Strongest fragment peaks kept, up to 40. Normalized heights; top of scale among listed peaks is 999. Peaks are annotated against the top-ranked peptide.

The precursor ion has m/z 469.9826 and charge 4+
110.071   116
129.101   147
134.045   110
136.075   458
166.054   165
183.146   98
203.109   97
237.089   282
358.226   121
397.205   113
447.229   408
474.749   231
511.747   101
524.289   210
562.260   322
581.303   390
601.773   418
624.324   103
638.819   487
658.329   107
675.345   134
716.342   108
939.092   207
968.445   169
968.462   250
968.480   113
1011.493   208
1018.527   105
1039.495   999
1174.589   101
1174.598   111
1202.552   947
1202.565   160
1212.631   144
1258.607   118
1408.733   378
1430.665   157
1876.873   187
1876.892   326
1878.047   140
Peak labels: 110.071 is Imm-H, 136.075 is Imm-Y, 166.054 is y1, 237.089 is y2, 397.205 is internal DPIA, 447.229 is y4, 511.747 is b10-NH3²⁺, 562.260 is y5, 601.773 is b11²⁺, 658.329 is b12²⁺, 675.345 is y6, 968.462 is b9, 1011.493 is a10, 1039.495 is b10, 1202.552 is b11, 1430.665 is b13, 1876.892 is parent
Sequences that fit:
1) KGSRHGSEEAYIDPIAM[Oxidation], very likely
Modified residues: oxidation on M17
Elemental formula: C79H125N23O28S
Precursor error: +12.1 ppm
Matched intensity: 58%
Backbone bonds with an ion: 7 of 16
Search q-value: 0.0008
Neutral mass: 1875.901 Da
Order not shown by the fragments: K1-E9, P14-I15

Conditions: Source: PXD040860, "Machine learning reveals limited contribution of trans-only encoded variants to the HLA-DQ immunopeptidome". Species: Homo sapiens. Sample conditions: run type: fraction series; strain: IHW09061; material: HLA-homozygous B lymphoblastoid cells; medium: RPMI with 15% fetal bovine serum and sodium pyruvate; extract: HLA-DQ-bound peptides (SPVL3 antibody affinity eluate); fraction: RP-HPLC fraction 21. The peptides were analyzed without enzymatic digestion. Instrument of acquisition: TripleTOF 5600.